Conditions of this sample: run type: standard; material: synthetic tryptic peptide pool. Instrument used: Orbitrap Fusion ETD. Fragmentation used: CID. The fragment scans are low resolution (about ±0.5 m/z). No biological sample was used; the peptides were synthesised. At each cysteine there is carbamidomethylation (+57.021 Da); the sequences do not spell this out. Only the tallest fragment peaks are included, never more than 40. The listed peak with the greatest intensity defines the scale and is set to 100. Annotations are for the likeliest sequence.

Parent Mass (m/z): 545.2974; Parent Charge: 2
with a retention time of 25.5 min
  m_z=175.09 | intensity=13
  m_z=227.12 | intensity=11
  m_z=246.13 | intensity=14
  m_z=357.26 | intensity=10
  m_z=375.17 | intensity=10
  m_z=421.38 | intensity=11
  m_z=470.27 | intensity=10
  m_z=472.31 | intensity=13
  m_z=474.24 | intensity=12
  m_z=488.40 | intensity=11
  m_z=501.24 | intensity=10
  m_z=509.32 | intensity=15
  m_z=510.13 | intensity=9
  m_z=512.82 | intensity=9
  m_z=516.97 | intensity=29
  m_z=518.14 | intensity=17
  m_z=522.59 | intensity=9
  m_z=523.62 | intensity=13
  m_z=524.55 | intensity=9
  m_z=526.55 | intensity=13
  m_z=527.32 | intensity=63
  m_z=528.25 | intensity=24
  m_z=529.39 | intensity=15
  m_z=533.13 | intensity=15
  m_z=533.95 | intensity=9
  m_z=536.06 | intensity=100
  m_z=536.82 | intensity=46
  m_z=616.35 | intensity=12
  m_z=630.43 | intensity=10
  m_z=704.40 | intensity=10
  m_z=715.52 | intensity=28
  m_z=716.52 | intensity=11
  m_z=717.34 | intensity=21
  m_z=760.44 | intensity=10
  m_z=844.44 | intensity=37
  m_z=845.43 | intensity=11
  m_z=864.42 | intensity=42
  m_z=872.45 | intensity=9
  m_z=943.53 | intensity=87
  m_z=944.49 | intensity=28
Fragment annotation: 536.06 [prec-H2O++], 943.53 [b9], 844.44 [b8], 715.52 [b7], 246.13 [y2], 474.24 [y4], 616.35 [b6], 845.43 [b8 isotope], 716.52 [b7 isotope], 375.17 [y3], 470.27 [b5-NH3]
Rank 1: KLSASEVEVQ
Confidence in the match: leaning, 70%